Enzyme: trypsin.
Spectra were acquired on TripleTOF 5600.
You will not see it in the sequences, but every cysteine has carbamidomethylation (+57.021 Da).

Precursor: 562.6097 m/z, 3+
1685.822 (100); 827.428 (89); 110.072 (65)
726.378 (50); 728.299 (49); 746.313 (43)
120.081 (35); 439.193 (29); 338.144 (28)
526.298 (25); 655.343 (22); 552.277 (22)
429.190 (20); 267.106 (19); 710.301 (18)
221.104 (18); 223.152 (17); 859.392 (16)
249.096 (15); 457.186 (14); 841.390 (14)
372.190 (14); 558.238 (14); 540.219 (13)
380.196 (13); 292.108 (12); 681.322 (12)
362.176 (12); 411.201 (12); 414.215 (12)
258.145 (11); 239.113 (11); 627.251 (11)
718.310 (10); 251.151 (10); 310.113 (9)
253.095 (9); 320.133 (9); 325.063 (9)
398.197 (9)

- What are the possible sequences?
  FGDHTSTITAEHIEK
Confidence: very strong, 99%

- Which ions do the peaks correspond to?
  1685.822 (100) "p"; 827.428 (89) "y(7)"; 110.072 (65) "imm. H"
726.378 (50) "y(6)"; 728.299 (49) "b(7)-H2O"; 746.313 (43) "b(7)"
120.081 (35) "imm. F"; 439.193 (29) "int(TAEH)"; 338.144 (28) "int(AEH)"
526.298 (25) "y(4)"; 655.343 (22) "y(5)"; 552.277 (22) "?"
429.190 (20) "a(4)"; 267.106 (19) "?"; 710.301 (18) "?"
221.104 (18) "int(HT-H2O)"; 223.152 (17) "?"; 859.392 (16) "b(8)"
249.096 (15) "?"; 457.186 (14) "b(4)"; 841.390 (14) "b(8)-H2O"
372.190 (14) "?"; 558.238 (14) "b(5)"; 540.219 (13) "b(5)-H2O"
380.196 (13) "int(EHI)"; 292.108 (12) "?"; 681.322 (12) "?"
362.176 (12) "?"; 411.201 (12) "?"; 414.215 (12) "y(7)^2+"
258.145 (11) "y(2)-H2O"; 239.113 (11) "int(HT)"; 627.251 (11) "b(6)-H2O"
718.310 (10) "?"; 251.151 (10) "int(HI)"; 310.113 (9) "int(GDH)"
253.095 (9) "int(DH)"; 320.133 (9) "int(AEH-H2O)"; 325.063 (9) "?"
398.197 (9) "?"

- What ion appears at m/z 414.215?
  m/z 414.215 is assigned as y(7)^2+, that is, the last 7 residues (TAEHIEK), charge 2+.

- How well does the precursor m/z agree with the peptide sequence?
  Calc. m/z 562.6092, error +1.0 ppm.

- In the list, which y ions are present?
  y4, y5, y6 and y7.

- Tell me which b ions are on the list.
  b4, b5, b7 and b8.